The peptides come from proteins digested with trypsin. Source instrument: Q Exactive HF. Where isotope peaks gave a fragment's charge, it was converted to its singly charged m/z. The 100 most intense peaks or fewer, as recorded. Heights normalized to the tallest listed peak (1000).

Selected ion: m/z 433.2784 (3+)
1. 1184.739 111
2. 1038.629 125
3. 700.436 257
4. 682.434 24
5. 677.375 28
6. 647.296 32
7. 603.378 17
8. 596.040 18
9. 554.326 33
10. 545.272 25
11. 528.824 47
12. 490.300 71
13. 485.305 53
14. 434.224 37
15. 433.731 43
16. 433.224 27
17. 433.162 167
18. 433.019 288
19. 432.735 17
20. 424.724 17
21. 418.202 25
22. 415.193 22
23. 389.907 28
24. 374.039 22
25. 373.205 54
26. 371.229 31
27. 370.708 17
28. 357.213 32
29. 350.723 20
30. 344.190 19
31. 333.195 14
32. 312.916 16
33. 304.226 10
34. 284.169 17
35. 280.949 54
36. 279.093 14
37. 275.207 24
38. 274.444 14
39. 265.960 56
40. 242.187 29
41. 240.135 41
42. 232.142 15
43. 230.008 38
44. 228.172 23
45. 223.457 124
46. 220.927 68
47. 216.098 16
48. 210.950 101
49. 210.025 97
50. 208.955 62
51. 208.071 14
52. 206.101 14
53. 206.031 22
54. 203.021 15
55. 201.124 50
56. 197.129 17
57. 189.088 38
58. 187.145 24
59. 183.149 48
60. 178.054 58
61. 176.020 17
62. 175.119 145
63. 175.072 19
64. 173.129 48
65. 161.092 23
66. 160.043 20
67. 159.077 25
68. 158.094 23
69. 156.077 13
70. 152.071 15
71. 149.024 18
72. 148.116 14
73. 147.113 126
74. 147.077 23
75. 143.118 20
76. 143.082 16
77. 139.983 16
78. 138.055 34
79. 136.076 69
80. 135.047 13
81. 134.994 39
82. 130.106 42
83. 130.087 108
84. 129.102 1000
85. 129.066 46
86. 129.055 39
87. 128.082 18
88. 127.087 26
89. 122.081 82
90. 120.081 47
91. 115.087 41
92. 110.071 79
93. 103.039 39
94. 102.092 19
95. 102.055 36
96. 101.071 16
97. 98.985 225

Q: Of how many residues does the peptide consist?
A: Residues: 11.

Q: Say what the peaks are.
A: 147.11 (y1), 275.21 (y2), 490.30 (y4), 603.38 (y5), 700.44 (y6), 350.72 (y6++), 528.82 (y9++), 1184.74 (y10), 242.19 (b2), 371.23 (b3), 129.10 (y1-H2O), 130.09 (y1-NH3), 682.43 (y6-H2O), 1038.63 (y9-H2O), 344.19 (int. SQK), 357.21 (int. KEV), 485.31 (int. KEVK), 101.07 (imm(Q)), 102.06 (imm(E)), 130.11 (y1-H2O 13C), 148.12 (y1 13C)

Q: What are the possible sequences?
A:
#1 IKEVKPISQKK	confident

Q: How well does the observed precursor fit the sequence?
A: Theoretical m/z 433.2783; mass error +0.3 ppm.

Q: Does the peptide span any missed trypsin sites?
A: The sequence shows 2: after K2 and K10.

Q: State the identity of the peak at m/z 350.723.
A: It is y6++ at m/z 350.723: the last 6 residues (PISQKK), charge 2+.

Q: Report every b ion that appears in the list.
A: b2 and b3.